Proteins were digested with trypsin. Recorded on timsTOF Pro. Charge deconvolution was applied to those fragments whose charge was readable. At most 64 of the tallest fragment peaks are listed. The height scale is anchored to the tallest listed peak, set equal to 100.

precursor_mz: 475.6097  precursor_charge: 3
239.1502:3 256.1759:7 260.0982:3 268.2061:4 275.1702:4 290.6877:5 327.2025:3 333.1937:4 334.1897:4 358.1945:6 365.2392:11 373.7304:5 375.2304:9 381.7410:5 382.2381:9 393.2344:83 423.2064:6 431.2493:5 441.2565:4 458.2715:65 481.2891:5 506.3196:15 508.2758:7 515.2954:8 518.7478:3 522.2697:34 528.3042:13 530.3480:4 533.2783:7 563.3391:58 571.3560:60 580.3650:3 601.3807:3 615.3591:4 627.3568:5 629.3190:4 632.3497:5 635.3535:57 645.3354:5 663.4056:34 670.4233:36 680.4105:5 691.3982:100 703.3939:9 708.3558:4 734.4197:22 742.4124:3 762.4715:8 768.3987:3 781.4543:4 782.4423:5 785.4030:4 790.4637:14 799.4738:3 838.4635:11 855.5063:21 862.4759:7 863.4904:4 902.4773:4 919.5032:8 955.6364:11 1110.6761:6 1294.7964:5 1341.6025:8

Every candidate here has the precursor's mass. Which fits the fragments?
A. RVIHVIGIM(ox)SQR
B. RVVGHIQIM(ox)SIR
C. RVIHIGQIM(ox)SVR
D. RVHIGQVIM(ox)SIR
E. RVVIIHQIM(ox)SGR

RVHIGQVIM(ox)SIR (D). Ion types: b and y; matched: 3 for A, 6 for B, 3 for C, 12 for D and 1 for E.

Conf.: 99%
Fragment ions: b2-17 239.1502, b2 256.1759, a3 365.2392, y3 375.2304, b3 393.2344, y4-64 458.2715, b4 506.3196, y9-17^2+ 508.2758, y4 522.2697, b5 563.3391, y5-64 571.3560, y5 635.3535, a6 663.4056, y6-64 670.4233, b6 691.3982, y6 734.4197, a7 762.4715, b7 790.4637, y8-64 855.5063, y7 862.4759, y8-17 902.4773, y8 919.5032